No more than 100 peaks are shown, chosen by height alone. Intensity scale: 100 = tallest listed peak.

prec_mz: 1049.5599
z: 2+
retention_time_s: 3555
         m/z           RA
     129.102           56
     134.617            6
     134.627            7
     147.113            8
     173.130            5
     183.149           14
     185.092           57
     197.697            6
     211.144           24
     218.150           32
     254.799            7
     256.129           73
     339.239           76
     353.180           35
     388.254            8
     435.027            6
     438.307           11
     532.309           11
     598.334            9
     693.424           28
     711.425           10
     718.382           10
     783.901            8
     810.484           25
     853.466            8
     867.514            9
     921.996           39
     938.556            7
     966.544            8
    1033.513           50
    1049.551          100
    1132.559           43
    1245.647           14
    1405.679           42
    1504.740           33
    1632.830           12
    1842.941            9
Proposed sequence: (+42.01)-AAAPLKVC(+57.02)IVGSGNWGSAVAK [99%]
Molecular formula: C93H152N26O27S
Calculated monoisotopic mass: 2097.1041 Da
Cleavages seen: 14 of 20
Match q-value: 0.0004
Source protein: Glycerol-3-phosphate dehydrogenase 1-like protein (GPD1L, Q8N335)
Neutral mass: 2097.105 Da
Stretches of unproven order: A1-A2, G11-N14, G16-S17, A18-V19
Marked peaks: y1+ at 147.11, y2+ at 218.15, y4+ at 388.25, y6+ at 532.31, y7+ at 718.38, y11+ at 1033.51, y12+ at 1132.56, y13+ at 1245.65, y14+ at 1405.68, y15+ at 1504.74, y16+ at 1632.83, y18++ at 922.00, b2+ at 185.09, b3+ at 256.13, b4+ at 353.18, b7+ at 693.42, b8+ at 853.47, b9+ at 966.54, b15++ at 783.90, y1-H2O+ at 129.10, precursor++ at 1049.55, int. PL-CO at 183.15, int. PL at 211.14, int. PLK at 339.24, int. PLKV at 438.31, int. PLKVC(+57.02) at 598.33

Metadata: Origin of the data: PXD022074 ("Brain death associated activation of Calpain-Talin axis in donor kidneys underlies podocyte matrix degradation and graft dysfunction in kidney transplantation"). Organism of origin: Homo sapiens. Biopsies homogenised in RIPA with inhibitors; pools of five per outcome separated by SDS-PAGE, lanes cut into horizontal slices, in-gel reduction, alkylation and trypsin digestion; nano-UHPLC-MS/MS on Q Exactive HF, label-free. Protein cleavage by trypsin. Instrument of acquisition: Q Exactive HF.